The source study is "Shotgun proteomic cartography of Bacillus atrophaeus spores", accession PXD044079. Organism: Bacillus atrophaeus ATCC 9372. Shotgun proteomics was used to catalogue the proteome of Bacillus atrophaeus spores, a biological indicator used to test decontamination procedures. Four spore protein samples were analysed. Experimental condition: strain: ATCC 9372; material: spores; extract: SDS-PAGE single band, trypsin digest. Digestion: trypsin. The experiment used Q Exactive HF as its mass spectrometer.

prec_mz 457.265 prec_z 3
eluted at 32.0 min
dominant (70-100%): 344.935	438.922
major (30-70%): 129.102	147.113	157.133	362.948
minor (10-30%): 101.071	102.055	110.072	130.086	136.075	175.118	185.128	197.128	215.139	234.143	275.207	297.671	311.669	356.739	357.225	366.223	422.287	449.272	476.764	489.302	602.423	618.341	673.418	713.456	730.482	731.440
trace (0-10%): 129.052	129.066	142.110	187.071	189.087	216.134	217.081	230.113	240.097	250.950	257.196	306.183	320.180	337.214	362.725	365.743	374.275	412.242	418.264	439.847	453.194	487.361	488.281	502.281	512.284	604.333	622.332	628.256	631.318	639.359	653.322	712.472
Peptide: KRQPELEAALSK, probability 0.99
PTMs: none
Theoretical neutral mass: 1368.7725 Da
Matched intensity: 30%
Cleavages seen: 7 of 11
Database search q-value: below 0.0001
Taxon: Bacillus atrophaeus
Measured neutral mass: 1368.773 Da
What each peak is: 129.102 y1-H2O; 147.113 y1; 366.223 y7²⁺; 130.086 y1-NH3; 731.440 y7; 234.143 y2; 489.302 y5; 102.055 imm E; 311.669 b5-NH3²⁺; 618.341 y6; 101.071 imm Q; 476.764 b8²⁺; 512.284 b9²⁺; 418.264 y4; 639.359 b5; 320.180 b5²⁺; 622.332 b5-NH3; 216.134 y2-H2O